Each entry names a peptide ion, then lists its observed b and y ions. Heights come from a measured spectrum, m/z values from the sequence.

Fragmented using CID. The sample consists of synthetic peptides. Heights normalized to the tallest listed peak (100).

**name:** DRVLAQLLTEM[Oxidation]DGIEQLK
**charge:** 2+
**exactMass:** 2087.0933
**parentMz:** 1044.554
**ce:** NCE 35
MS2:
371.204; I=6 [b3]
388.255; I=5 [y3]
484.288; I=6 [b4]
517.298; I=6 [y4]
555.325; I=7 [b5]
570.325; I=1 [b10++]
590.282; I=1 [y10++]
630.382; I=1 [y5]
683.383; I=10 [b6]
687.404; I=61 [y6]
701.356; I=2 [b12++]
703.366; I=1 [y12++]
729.867; I=2 [b13++]
767.395; I=2 [y13++]
786.409; I=3 [b14++]
796.468; I=13 [b7]
802.430; I=9 [y7]
850.930; I=3 [b15++]
859.456; I=3 [y15++]
908.990; I=2 [y16++]
909.552; I=30 [b8]
949.466; I=13 [y8]
971.501; I=15 [b17++]
987.040; I=100 [y17++]
1010.599; I=15 [b9]
1078.509; I=5 [y9]
1139.642; I=19 [b10]
1179.556; I=9 [y10]
1286.677; I=8 [b11]
1292.640; I=5 [y11]
1401.704; I=42 [b12]
1405.724; I=5 [y12]
1458.726; I=2 [b13]
1533.783; I=2 [y13]
1571.810; I=7 [b14]
1604.820; I=3 [y14]
1700.852; I=9 [b15]
1717.904; I=1 [y15]
1816.973; I=1 [y16]
1828.911; I=5 [b16]
1941.995; I=2 [b17]
1973.074; I=1 [y17]

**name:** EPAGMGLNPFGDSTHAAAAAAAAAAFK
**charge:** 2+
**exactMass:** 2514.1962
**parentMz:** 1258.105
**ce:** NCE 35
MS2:
355.161; I=1 [b4]
365.218; I=1 [y3]
436.255; I=11 [y4]
486.202; I=2 [b5]
507.293; I=13 [y5]
543.223; I=3 [b6]
571.309; I=3 [y13++]
578.330; I=22 [y6]
621.833; I=1 [y14++]
649.367; I=13 [y7]
656.307; I=4 [b7]
665.349; I=4 [y15++]
720.404; I=16 [y8]
751.373; I=2 [y17++]
756.333; I=13 [b15++]
770.350; I=17 [b8]
791.441; I=21 [y9]
824.908; I=3 [y18++]
827.370; I=3 [b17++]
862.478; I=24 [y10]
867.403; I=2 [b9]
873.434; I=32 [y19++]
898.407; I=5 [b19++]
930.455; I=29 [y20++]
933.515; I=25 [y11]
969.444; I=6 [b21++]
986.997; I=7 [y21++]
1004.552; I=30 [y12]
1014.471; I=15 [b10]
1015.508; I=55 [y22++]
1040.481; I=11 [b23++]
1071.493; I=4 [b11]
1076.000; I=5 [b24++]
1081.028; I=19 [y23++]
1111.518; I=23 [b25++]
1141.611; I=27 [y13]
1145.058; I=96 [y25++]
1186.520; I=16 [b12]
1193.584; I=81 [y26++]
1242.659; I=16 [y14]
1273.552; I=2 [b13]
1329.691; I=67 [y15]
1374.599; I=3 [b14]
1444.718; I=16 [y16]
1501.739; I=33 [y17]
1511.658; I=10 [b15]
1582.695; I=8 [b16]
1648.808; I=6 [y18]
1653.733; I=6 [b17]
1724.770; I=8 [b18]
1745.861; I=100 [y19]
1795.807; I=6 [b19]
1859.903; I=25 [y20]
1866.844; I=6 [b20]
1937.881; I=5 [b21]
1972.988; I=2 [y21]

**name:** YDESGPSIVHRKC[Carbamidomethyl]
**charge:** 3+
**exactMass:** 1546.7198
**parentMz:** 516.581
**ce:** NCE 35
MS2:
179.048; I=1 [y1]
232.126; I=1 [y3++]
279.098; I=32 [b2]
300.655; I=1 [y4++]
307.143; I=1 [y2]
350.190; I=2 [y5++]
406.732; I=1 [y6++]
408.140; I=8 [b3]
450.248; I=3 [y7++]
463.245; I=2 [y3]
495.172; I=5 [b4]
498.774; I=13 [y8++]
527.285; I=28 [y9++]
543.249; I=1 [b10++]
552.194; I=1 [b5]
570.801; I=53 [y10++]
600.303; I=3 [y4]
621.299; I=1 [b11++]
635.322; I=100 [y11++]
649.246; I=1 [b6]
685.347; I=5 [b12++]
692.836; I=43 [y12++]
699.372; I=2 [y5]
736.278; I=1 [b7]
812.456; I=1 [y6]
849.362; I=1 [b8]
899.488; I=1 [y7]
948.431; I=1 [b9]
996.541; I=1 [y8]
1053.562; I=1 [y9]
1085.490; I=1 [b10]

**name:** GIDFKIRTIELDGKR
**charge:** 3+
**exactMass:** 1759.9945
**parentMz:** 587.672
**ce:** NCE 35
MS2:
171.113; I=1 [b2]
175.119; I=4 [y1]
238.135; I=1 [y4++]
286.140; I=9 [b3]
294.677; I=1 [y5++]
303.214; I=1 [y2]
337.697; I=1 [b6++]
359.198; I=1 [y6++]
360.235; I=21 [y3]
415.740; I=6 [y7++]
415.748; I=6 [b7++]
433.208; I=3 [b4]
466.264; I=4 [y8++]
466.272; I=4 [b8++]
475.262; I=6 [y4]
522.814; I=7 [b9++]
544.315; I=14 [y9++]
561.303; I=6 [b5]
600.857; I=21 [y10++]
664.904; I=42 [y11++]
674.387; I=5 [b6]
701.390; I=27 [b12++]
717.389; I=17 [y6]
729.901; I=6 [b13++]
738.438; I=49 [y12++]
793.949; I=19 [b14++]
795.952; I=100 [y13++]
830.473; I=3 [y7]
830.488; I=3 [b7]
852.494; I=1 [y14++]
931.521; I=4 [y8]
931.536; I=4 [b8]
1044.620; I=1 [b9]
1173.663; I=1 [b10]
1286.747; I=1 [b11]
1401.774; I=1 [b12]
1458.795; I=1 [b13]

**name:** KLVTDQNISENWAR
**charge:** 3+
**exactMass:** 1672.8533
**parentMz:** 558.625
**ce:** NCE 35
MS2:
171.131; I=1 [b3++]
175.119; I=3 [y1]
242.186; I=2 [b2]
246.156; I=5 [y2]
273.643; I=2 [y4++]
279.168; I=1 [b5++]
338.164; I=2 [y5++]
341.255; I=6 [b3]
343.198; I=1 [b6++]
381.680; I=14 [y6++]
400.219; I=14 [b7++]
432.235; I=9 [y3]
438.222; I=6 [y7++]
442.302; I=3 [b4]
456.761; I=68 [b8++]
495.244; I=3 [y8++]
500.277; I=18 [b9++]
546.278; I=22 [y4]
557.329; I=1 [b5]
564.798; I=1 [b10++]
616.786; I=1 [y10++]
621.820; I=9 [b11++]
667.310; I=6 [y11++]
675.321; I=19 [y5]
685.388; I=4 [b6]
714.859; I=9 [b12++]
750.378; I=7 [b13++]
762.353; I=100 [y6]
773.386; I=2 [y13++]
799.431; I=30 [b7]
875.437; I=3 [y7]
912.515; I=9 [b8]
989.480; I=1 [y8]
999.547; I=1 [b9]
1128.589; I=1 [b10]
1242.632; I=1 [b11]

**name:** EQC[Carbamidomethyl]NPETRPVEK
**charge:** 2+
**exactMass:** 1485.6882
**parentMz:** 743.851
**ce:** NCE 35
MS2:
258.108; I=9 [b2]
276.155; I=7 [y2]
365.216; I=2 [y6++]
375.224; I=1 [y3]
418.139; I=3 [b3]
472.277; I=26 [y4]
478.264; I=8 [y8++]
508.217; I=1 [b8++]
532.182; I=2 [b4]
535.285; I=4 [y9++]
556.743; I=1 [b9++]
606.277; I=4 [b10++]
615.301; I=32 [y10++]
628.378; I=22 [y5]
629.235; I=9 [b5]
670.799; I=19 [b11++]
679.330; I=35 [y11++]
729.425; I=39 [y6]
758.277; I=3 [b6]
858.468; I=6 [y7]
859.325; I=6 [b7]
955.521; I=100 [y8]
1015.426; I=26 [b8]
1069.564; I=22 [y9]
1211.547; I=17 [b10]
1229.594; I=21 [y10]
1340.590; I=14 [b11]
1357.653; I=1 [y11]

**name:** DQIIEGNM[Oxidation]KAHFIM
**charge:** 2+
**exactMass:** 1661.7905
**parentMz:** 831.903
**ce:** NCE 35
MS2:
244.093; I=16 [b2]
263.142; I=1 [y2]
357.177; I=34 [b3]
410.211; I=2 [y3]
447.222; I=1 [y7++]
470.261; I=13 [b4]
504.244; I=1 [y8++]
523.253; I=1 [b9++]
532.754; I=2 [y9++]
547.270; I=7 [y4]
558.771; I=1 [b10++]
597.276; I=9 [y10++]
599.304; I=13 [b5]
618.307; I=6 [y5]
627.301; I=43 [b11++]
653.818; I=18 [y11++]
656.325; I=3 [b6]
700.835; I=100 [b12++]
710.360; I=17 [y12++]
746.402; I=7 [y6]
757.377; I=97 [b13++]
770.368; I=4 [b7]
774.389; I=42 [y13++]
893.437; I=7 [y7]
917.403; I=6 [b8]
1007.480; I=7 [y8]
1045.498; I=13 [b9]
1064.502; I=46 [y9]
1116.535; I=14 [b10]
1193.544; I=42 [y10]
1253.594; I=11 [b11]
1306.628; I=17 [y11]
1400.663; I=1 [b12]
1419.712; I=3 [y12]
1513.747; I=1 [b13]
1547.771; I=1 [y13]

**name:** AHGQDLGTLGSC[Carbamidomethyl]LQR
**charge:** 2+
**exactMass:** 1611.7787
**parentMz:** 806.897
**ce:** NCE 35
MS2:
266.125; I=4 [b3]
303.178; I=4 [y2]
340.162; I=1 [b7++]
394.183; I=7 [b4]
416.262; I=4 [y3]
417.219; I=1 [y7++]
447.227; I=1 [b9++]
496.253; I=1 [y9++]
509.210; I=30 [b5]
519.254; I=1 [b11++]
576.292; I=16 [y4]
599.269; I=1 [b12++]
610.309; I=2 [y11++]
622.294; I=47 [b6]
663.324; I=20 [y5]
674.338; I=2 [y12++]
679.316; I=12 [b7]
702.849; I=7 [y13++]
720.346; I=89 [y6]
771.378; I=47 [y14++]
780.363; I=48 [b8]
833.430; I=37 [y7]
893.448; I=44 [b9]
934.477; I=24 [y8]
950.469; I=14 [b10]
991.499; I=98 [y9]
1037.501; I=8 [b11]
1104.583; I=61 [y10]
1197.532; I=3 [b12]
1219.610; I=30 [y11]
1310.616; I=5 [b13]
1347.669; I=11 [y12]
1404.690; I=100 [y13]
1438.674; I=12 [b14]

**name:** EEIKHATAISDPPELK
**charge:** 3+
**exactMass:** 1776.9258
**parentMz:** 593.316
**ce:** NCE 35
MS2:
195.123; I=1 [y3++]
259.092; I=3 [b2]
260.197; I=6 [y2]
292.176; I=1 [y5++]
349.690; I=1 [y6++]
354.687; I=1 [b6++]
372.177; I=1 [b3]
389.239; I=1 [y3]
393.206; I=1 [y7++]
405.211; I=2 [b7++]
440.730; I=4 [b8++]
449.748; I=2 [y8++]
485.266; I=1 [y9++]
486.292; I=1 [y4]
497.272; I=17 [b9++]
500.271; I=1 [b4]
535.790; I=1 [y10++]
540.788; I=7 [b10++]
571.309; I=3 [y11++]
583.345; I=100 [y5]
637.330; I=1 [b5]
639.838; I=1 [y12++]
646.828; I=1 [b12++]
695.354; I=1 [b13++]
698.372; I=10 [y6]
703.886; I=1 [y13++]
708.367; I=2 [b6]
759.875; I=17 [b14++]
760.428; I=17 [y14++]
785.404; I=24 [y7]
809.415; I=2 [b7]
816.417; I=4 [b15++]
880.452; I=3 [b8]
898.488; I=7 [y8]
969.525; I=3 [y9]
993.536; I=1 [b9]
1070.573; I=1 [y10]
1080.568; I=1 [b10]
1141.610; I=1 [y11]
1195.595; I=2 [b11]

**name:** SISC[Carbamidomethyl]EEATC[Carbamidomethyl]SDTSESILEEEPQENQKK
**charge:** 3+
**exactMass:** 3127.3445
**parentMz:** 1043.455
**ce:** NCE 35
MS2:
436.235; I=2 [y7++]
448.186; I=2 [b4]
500.757; I=5 [y8++]
517.309; I=4 [y4]
565.278; I=1 [y9++]
577.229; I=2 [b5]
629.799; I=14 [y10++]
646.352; I=6 [y5]
686.341; I=10 [y11++]
706.271; I=6 [b6]
774.410; I=3 [y6]
777.308; I=4 [b7]
786.399; I=9 [y13++]
850.921; I=6 [y14++]
871.463; I=23 [y7]
878.356; I=6 [b8]
894.437; I=7 [y15++]
944.960; I=17 [y16++]
1000.506; I=17 [y8]
1002.474; I=19 [y17++]
1045.990; I=3 [y18++]
1126.005; I=100 [y19++]
1129.548; I=5 [y9]
1176.529; I=96 [y20++]
1212.048; I=81 [y21++]
1240.446; I=5 [b11]
1258.591; I=7 [y10]
1276.569; I=52 [y22++]
1341.090; I=36 [y23++]
1341.493; I=36 [b12]
1371.675; I=5 [y11]
1421.105; I=5 [y24++]
1428.525; I=1 [b13]
1464.621; I=40 [y25++]
1484.759; I=1 [y12]
1491.627; I=2 [b26++]
1557.568; I=2 [b14]
1571.791; I=2 [y13]
1644.600; I=2 [b15]
1757.684; I=1 [b16]
1787.866; I=1 [y15]
1888.913; I=1 [y16]

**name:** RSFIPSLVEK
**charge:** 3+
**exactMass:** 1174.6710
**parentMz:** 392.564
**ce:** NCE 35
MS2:
147.113; I=5 [y1]
188.116; I=1 [y3++]
196.108; I=1 [b3++]
244.140; I=10 [b2]
252.650; I=26 [b4++]
276.155; I=6 [y2]
288.174; I=4 [y5++]
301.176; I=4 [b5++]
336.700; I=100 [y6++]
344.692; I=10 [b6++]
375.224; I=34 [y3]
391.209; I=32 [b3]
393.242; I=1 [y7++]
466.776; I=3 [y8++]
488.308; I=10 [y4]
504.293; I=75 [b4]
510.292; I=2 [y9++]
515.290; I=3 [b9++]
575.340; I=5 [y5]
601.346; I=1 [b5]
672.393; I=49 [y6]
688.378; I=1 [b6]
785.477; I=1 [y7]
801.462; I=1 [b7]

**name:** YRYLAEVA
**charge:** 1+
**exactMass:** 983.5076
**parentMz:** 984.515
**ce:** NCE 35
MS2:
318.166; I=1 [y3]
320.172; I=6 [b2]
389.203; I=1 [y4]
483.235; I=4 [b3]
502.287; I=1 [y5]
596.319; I=4 [b4]
665.350; I=1 [y6]
667.356; I=12 [b5]
796.399; I=100 [b6]
821.452; I=2 [y7]
895.467; I=37 [b7]

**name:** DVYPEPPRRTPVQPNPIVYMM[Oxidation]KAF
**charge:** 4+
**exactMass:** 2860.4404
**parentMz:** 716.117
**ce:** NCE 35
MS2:
215.103; I=4 [b2]
237.123; I=2 [y2]
322.151; I=6 [y5++]
365.218; I=3 [y3]
370.861; I=2 [b9+++]
378.166; I=8 [b3]
403.682; I=15 [y6++]
404.544; I=8 [b10+++]
436.895; I=3 [b11+++]
453.217; I=19 [y7++]
469.917; I=4 [b12+++]
475.219; I=3 [b4]
512.254; I=18 [y4]
558.285; I=11 [y9++]
604.261; I=9 [b5]
606.312; I=9 [b10++]
615.307; I=50 [y10++]
615.320; I=50 [b16+++]
643.294; I=70 [y5]
653.015; I=64 [b17+++]
686.037; I=85 [b18+++]
701.314; I=13 [b6]
721.052; I=2 [y18+++]
740.392; I=18 [b19+++]
768.402; I=11 [b13++]
777.396; I=7 [y13++]
796.417; I=10 [y20+++]
798.367; I=8 [b7]
806.358; I=75 [y6]
816.928; I=4 [b14++]
825.923; I=7 [y14++]
828.768; I=33 [y21+++]
833.084; I=16 [b21+++]
873.950; I=99 [b15++]
876.447; I=26 [y15++]
883.122; I=71 [y22+++]
905.426; I=86 [y7]
922.476; I=8 [b16++]
954.468; I=3 [b8]
954.497; I=3 [y16++]
979.018; I=100 [b17++]
1018.510; I=4 [y8]
1028.552; I=67 [b18++]
1032.548; I=3 [y17++]
1110.084; I=16 [b19++]
1110.569; I=19 [b9]
1115.563; I=4 [y9]
1129.600; I=1 [y19++]
1175.604; I=1 [b20++]
1211.617; I=1 [b10]
1229.606; I=1 [y10]
1242.648; I=1 [y21++]
1249.122; I=2 [b21++]
1308.670; I=1 [b11]
1326.658; I=1 [y11]
1348.688; I=1 [b23++]
1373.714; I=1 [y23++]
1407.738; I=1 [b12]

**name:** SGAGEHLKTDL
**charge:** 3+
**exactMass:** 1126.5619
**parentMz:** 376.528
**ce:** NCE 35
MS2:
132.102; I=1 [y1]
145.061; I=12 [b2]
216.098; I=3 [b3]
238.639; I=1 [y4++]
247.129; I=1 [y2]
270.114; I=2 [b6++]
273.119; I=1 [b4]
295.181; I=1 [y5++]
326.656; I=1 [b7++]
348.177; I=1 [y3]
363.711; I=3 [y6++]
402.162; I=1 [b5]
428.232; I=1 [y7++]
441.227; I=1 [b9++]
456.743; I=33 [y8++]
476.271; I=2 [y4]
492.261; I=100 [y9++]
498.741; I=9 [b10++]
520.772; I=65 [y10++]
539.221; I=1 [b6]
589.356; I=3 [y5]
652.305; I=1 [b7]
726.414; I=1 [y6]
780.400; I=1 [b8]
855.457; I=1 [y7]
881.448; I=1 [b9]
912.479; I=1 [y8]